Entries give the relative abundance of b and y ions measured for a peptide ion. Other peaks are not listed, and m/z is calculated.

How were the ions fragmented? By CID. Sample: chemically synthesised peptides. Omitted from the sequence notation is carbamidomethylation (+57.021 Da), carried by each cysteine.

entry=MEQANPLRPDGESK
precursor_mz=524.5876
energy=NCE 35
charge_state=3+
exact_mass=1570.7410
# m/z	Abundance	Ion
234.145	7	y2
261.090	18	b2
389.149	6	b3
394.698	3	y7^2
420.209	4	y4
451.241	1	y8^2
460.186	8	b4
470.737	7	b8^2
499.767	17	y9^2
556.788	18	y10^2
574.229	4	b5
592.307	32	y11^2
632.289	8	y6
656.336	100	y12^2
669.809	12	b12^2
671.282	2	b6
713.325	2	b13^2
720.857	63	y13^2
940.467	2	b8

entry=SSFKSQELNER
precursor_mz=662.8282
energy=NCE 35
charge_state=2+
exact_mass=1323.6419
# m/z	Abundance	Ion
304.162	6	y2
322.140	6	b3
418.204	9	y3
450.235	6	b4
502.262	21	y8^2
531.289	19	y4
537.267	7	b5
575.796	36	y9^2
619.312	15	y10^2
788.390	23	y6
794.368	4	b7
875.422	100	y7
907.452	4	b8
1003.517	10	y8
1021.495	1	b9
1150.537	7	b10

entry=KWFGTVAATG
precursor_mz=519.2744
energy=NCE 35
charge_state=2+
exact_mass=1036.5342
# m/z	Abundance	Ion
177.087	11	y2
248.124	4	y3
315.182	4	b2
319.161	4	y4
360.197	3	b6^2
395.716	4	b7^2
418.230	10	y5
431.235	13	b8^2
462.250	17	b3
481.758	100	b9^2
576.299	4	y7
620.319	12	b5
719.388	21	b6
723.367	6	y8
790.425	16	b7
861.462	50	b8

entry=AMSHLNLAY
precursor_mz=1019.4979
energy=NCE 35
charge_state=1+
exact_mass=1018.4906
# m/z	Abundance	Ion
427.176	3	b4
540.260	14	b5
654.303	15	b6
730.388	5	y6
767.387	63	b7
817.420	7	y7
838.424	100	b8

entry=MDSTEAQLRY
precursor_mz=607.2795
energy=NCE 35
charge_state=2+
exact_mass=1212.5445
# m/z	Abundance	Ion
182.081	3	y1
247.075	12	b2
334.107	5	b3
338.182	26	y2
390.206	1	y6^2
435.154	3	b4
451.266	29	y3
484.246	5	y8^2
516.743	100	b9^2
541.759	1	y9^2
564.197	12	b5
579.325	29	y4
635.234	5	b6
650.362	43	y5
763.293	8	b7
779.405	23	y6
876.377	11	b8
880.452	11	y7
967.484	25	y8
1032.478	13	b9
1082.511	7	y9